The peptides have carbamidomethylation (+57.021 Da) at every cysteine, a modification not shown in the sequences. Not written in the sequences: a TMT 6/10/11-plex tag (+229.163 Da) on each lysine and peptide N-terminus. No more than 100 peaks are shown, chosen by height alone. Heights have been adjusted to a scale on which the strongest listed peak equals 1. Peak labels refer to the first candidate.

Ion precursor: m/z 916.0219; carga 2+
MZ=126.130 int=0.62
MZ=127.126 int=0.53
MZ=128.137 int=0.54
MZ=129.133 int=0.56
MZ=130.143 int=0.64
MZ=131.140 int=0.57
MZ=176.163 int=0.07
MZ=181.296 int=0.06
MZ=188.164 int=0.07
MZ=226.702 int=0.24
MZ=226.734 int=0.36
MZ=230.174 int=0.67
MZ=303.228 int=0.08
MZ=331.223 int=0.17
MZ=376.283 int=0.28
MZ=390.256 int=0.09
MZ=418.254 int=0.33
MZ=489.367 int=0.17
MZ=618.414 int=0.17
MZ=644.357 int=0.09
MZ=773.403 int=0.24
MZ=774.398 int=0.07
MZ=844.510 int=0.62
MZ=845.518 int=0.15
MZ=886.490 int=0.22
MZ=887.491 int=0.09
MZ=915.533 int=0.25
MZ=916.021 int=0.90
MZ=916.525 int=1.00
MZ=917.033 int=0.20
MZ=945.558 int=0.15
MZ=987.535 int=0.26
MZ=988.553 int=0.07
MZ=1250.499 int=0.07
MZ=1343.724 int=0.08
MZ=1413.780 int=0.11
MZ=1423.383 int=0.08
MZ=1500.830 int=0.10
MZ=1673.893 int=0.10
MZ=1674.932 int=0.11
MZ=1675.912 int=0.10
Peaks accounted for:
reporter ion: 126.130
reporter ion: 127.126
reporter ion: 128.137
reporter ion: 129.133
reporter ion: 130.143
reporter ion: 131.140
cleaved tag: 230.174
a1: 303.228
b1: 331.223
y1: 376.283
a2: 390.256
b2: 418.254
y2: 489.367
y3: 618.414
b4: 644.357
b5: 773.403
b5 iso1: 774.398
y5: 844.510
y5 iso1: 845.518
b6: 886.490
b6 iso1: 887.491
p++: 916.021
p++ iso1: 916.525
p++ iso2: 917.033
y6: 945.558
b7: 987.535
b7 iso1: 988.553
y10: 1413.780
y11: 1500.830
Top hit: TSPEELTPEEIK
Estimated probability: 99%
Competing matches: nothing close
Elemental formula: C75[13C]8H137N15[15N]2O28 | Mass error: +14.4 ppm | Explained intensity: 86% | Bond coverage: 9 of 11 | Measured neutral mass: 1830.029 Da | Order taken from the database: P3-E4, P8-E9

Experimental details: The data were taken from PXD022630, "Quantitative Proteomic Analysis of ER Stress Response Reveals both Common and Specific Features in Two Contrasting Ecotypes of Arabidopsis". Species sampled: Arabidopsis thaliana. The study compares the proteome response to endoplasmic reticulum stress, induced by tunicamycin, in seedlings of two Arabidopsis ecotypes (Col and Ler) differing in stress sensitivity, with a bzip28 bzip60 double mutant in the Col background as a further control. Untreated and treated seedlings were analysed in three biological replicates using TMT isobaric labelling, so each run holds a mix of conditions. Recorded for this sample: material: whole seedlings. The digestion used trypsin. MS2 spectra: HCD, acquired on Q Exactive.